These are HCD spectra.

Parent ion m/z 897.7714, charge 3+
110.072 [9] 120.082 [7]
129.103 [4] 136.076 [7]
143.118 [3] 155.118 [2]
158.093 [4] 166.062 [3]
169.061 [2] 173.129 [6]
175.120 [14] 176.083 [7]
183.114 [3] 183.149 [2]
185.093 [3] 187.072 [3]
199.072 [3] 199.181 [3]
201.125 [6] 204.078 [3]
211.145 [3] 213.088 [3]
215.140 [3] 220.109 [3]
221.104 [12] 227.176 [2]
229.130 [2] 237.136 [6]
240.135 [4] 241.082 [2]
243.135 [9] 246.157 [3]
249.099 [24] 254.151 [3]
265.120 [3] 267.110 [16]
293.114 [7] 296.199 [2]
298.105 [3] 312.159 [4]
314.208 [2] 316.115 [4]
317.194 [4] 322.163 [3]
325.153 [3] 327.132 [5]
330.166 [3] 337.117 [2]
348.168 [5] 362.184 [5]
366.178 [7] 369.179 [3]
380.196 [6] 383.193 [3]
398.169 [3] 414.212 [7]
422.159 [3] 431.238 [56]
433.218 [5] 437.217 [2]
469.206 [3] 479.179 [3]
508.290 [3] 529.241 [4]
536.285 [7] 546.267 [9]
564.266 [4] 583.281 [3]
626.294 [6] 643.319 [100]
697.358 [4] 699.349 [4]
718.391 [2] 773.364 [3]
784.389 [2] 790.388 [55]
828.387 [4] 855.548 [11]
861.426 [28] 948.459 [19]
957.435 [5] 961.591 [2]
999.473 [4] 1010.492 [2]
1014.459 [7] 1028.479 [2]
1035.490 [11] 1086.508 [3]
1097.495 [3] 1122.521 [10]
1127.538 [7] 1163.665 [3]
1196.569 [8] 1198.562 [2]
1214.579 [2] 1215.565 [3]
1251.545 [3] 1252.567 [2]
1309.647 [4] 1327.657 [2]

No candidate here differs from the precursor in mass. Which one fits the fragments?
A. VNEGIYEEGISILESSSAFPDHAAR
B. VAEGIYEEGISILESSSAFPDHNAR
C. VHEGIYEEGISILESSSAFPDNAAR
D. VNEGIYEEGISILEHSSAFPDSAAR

C
Matching b and y ions: 3 for A, 4 for B, 22 for C and 3 for D.

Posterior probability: 99%
Peak labels:
- 110.072: Imm-H
- 120.082: Imm-F
- 136.076: Imm-Y
- 158.093: y1-NH3
- 169.061: int EG-H2O
- 173.129: int IS-CO
- 175.120: y1
- 183.114: int IS-H2O
- 185.093: int PD-CO
- 187.072: int EG
- 199.181: int IL-CO
- 201.125: int IS
- 213.088: int PD
- 215.140: int LE-CO
- 227.176: int IL
- 229.130: y2-NH3
- 237.136: b2
- 243.135: int LE
- 246.157: y2
- 249.099: int HE-H2O
- 265.120: y5-NH3++
- 267.110: int HE
- 293.114: int YE
- 296.199: int ISI-H2O
- 298.105: int EEG-H2O
- 312.159: int LES-H2O
- 314.208: int ISI
- 316.115: int EEG
- 317.194: y3
- 322.163: y6++
- 327.132: int PDN
- 330.166: int LES
- 348.168: b3-H2O
- 366.178: b3
- 398.169: int PDNA
- 414.212: y4-NH3
- 422.159: int YEE
- 431.238: y4
- 437.217: int HEGI
- 469.206: int PDNAA
- 479.179: int YEEG
- 508.290: a5
- 529.241: y5-NH3
- 536.285: b5
- 546.267: y5
- 643.319: y6
- 699.349: b6
- 773.364: y7-NH3
- 790.388: y7
- 828.387: b7
- 861.426: y8
- 948.459: y9
- 957.435: b8
- 1014.459: b9
- 1035.490: y10
- 1122.521: y11
- 1127.538: b10
- 1196.569: b11-H2O
- 1214.579: b11
- 1309.647: b12-H2O
- 1327.657: b12